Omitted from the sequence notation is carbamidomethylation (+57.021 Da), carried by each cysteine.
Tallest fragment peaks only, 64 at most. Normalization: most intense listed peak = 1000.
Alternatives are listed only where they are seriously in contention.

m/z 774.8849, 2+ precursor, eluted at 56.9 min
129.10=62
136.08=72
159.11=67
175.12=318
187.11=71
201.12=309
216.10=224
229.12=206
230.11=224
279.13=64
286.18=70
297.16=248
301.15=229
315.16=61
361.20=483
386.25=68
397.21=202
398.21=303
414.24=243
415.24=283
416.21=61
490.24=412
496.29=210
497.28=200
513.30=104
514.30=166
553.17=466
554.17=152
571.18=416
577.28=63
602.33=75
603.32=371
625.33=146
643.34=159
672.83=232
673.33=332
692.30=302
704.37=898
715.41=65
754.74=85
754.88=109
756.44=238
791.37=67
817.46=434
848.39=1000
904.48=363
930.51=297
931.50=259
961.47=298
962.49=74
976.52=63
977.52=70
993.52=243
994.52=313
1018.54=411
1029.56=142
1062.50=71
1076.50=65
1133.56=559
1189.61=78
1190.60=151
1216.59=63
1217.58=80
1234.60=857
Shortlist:
#1 VSQTDNSITLEWR (very strong, 99%)
PTMs: none | Chemical formula: C66H105N19O24 | Theoretical neutral mass: 1547.7580 Da | Share of listed intensity explained: 49% | From protein: Tenascin (TNC, P24821) | Protein positions: 902-914 | Order not shown by the fragments: V1-S2
Fragment ions: 704.37 [y5], 1234.60 [y10], 1133.56 [y9], 361.20 [y2], 817.46 [y6], 490.24 [y3], 1018.54 [y8], 603.32 [y4], 904.48 [y7], 673.33 [y11-NH3 2+], 175.12 [y1], 201.12 [internal-SI], 398.21 [b4-H2O], 297.16 [b3-H2O], 672.83 [y11-H2O 2+], 230.11 [internal-QT], 216.10 [internal-SQ], 1217.58 [y10-NH3], 187.11 [b2], 159.11 [a2], 1216.59 [y10-H2O], 315.16 [b3], 416.21 [b4]

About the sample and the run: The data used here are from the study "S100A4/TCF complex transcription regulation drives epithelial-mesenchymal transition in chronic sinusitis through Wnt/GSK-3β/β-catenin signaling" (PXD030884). Origin (species): Homo sapiens. Tissue proteins digested in solution with trypsin after DTT reduction and iodoacetamide alkylation, C18 cleanup; EASY-nLC 1000 C18 nanoLC, 90 min gradient, Q Exactive Plus Orbitrap, data-dependent top-10 HCD, label-free MaxQuant quantification. Experimental condition: material: nasal mucosa tissue; clinical group: chronic rhinosinusitis. The proteins underwent trypsin digestion. Fragmented by HCD.